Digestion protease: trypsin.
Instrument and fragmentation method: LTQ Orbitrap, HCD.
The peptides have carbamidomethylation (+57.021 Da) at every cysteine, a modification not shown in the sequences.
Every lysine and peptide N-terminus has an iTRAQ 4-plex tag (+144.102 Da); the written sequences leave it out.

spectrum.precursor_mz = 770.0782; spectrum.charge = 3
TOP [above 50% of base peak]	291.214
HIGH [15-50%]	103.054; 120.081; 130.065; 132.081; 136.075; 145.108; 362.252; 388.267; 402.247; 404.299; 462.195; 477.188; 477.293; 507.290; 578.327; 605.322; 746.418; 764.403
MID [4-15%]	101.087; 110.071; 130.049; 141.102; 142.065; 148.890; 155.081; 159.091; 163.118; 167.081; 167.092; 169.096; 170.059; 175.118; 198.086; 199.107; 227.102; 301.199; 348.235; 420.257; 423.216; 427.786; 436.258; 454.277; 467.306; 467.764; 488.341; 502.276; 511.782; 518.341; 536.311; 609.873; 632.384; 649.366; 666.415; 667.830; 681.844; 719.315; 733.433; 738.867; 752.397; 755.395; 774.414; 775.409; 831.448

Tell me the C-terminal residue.
Residue: lysine (K).

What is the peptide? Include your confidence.
CGDLEEELKNVTNNLK (99%)

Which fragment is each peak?
y(1) 291.21
y(2) 404.30
y(3) 518.34
y(4) 632.38
y(5) 733.43
y(8)++ 609.87
y(9)++ 666.42
b(3) 477.19
b(5) 719.32
b(9)++ 681.84
b(10)++ 738.87
precursor-NH3+++ 764.40
cleaved tag 145.11

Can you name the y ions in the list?
y1, y2, y3, y4, y5, y8 and y9.

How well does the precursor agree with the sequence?
Error in ppm: +0.9 (calculated m/z 770.0775).

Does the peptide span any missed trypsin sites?
Yes; the enzyme missed 1, after K9.

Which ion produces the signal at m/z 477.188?
m/z 477.188 is assigned as b(3), that is, the first 3 residues (CGD), charge 1+.